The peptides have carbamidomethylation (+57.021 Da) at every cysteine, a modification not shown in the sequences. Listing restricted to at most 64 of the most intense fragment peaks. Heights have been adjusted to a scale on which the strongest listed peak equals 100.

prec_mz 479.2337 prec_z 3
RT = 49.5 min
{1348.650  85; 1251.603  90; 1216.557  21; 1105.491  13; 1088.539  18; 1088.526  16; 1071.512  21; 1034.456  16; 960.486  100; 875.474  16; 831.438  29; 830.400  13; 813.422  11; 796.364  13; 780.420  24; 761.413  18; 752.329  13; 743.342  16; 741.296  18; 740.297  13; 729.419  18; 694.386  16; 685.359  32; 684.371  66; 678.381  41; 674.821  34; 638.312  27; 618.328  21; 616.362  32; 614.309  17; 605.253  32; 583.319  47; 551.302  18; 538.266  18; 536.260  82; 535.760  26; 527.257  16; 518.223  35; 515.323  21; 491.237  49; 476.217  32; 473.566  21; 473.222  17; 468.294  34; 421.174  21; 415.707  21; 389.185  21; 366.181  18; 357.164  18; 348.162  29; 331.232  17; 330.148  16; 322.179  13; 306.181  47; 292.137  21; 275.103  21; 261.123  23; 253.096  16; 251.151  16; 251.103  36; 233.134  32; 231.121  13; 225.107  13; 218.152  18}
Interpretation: SPYQEFTDHLAK 99%
Modifications: none | Formula: C65H94N16O21 | Theoretical neutral mass: 1434.6779 Da | Error: +0.9 ppm | Matched intensity: 54% | Backbone bonds with an ion: 10 of 11 | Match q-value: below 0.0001 | Stretches of unproven order: A11-K12
Annotation:
y2: 218.152
int HL: 251.151
int PY: 261.123
b3-H2O: 330.148
y3: 331.232
int DHL: 366.181
int PYQ: 389.185
int YQE: 421.174
y4: 468.294
precursor-H2O(3+): 473.222
precursor-NH3(3+): 473.566
b4: 476.217
int PYQE: 518.223
y9-H2O(2+): 535.760
y9-NH3(2+): 536.260
y5: 583.319
b5: 605.253
y11(2+): 674.821
y6: 684.371
b6: 752.329
y7-H2O: 813.422
y7: 831.438
y8: 960.486
y9-NH3: 1071.512
y9: 1088.539
y10: 1251.603
y11: 1348.650

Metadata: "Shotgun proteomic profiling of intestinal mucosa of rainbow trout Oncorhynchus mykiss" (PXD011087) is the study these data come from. The sample was sourced from Oncorhynchus mykiss. Experimental condition: material: posterior intestinal mucosa; treatment: mock exposure (sterile tryptic soya broth); time: 3 days post exposure; extract: FASP tryptic digest. The peptides result from digestion with trypsin. Instrument for these spectra: TripleTOF 5600.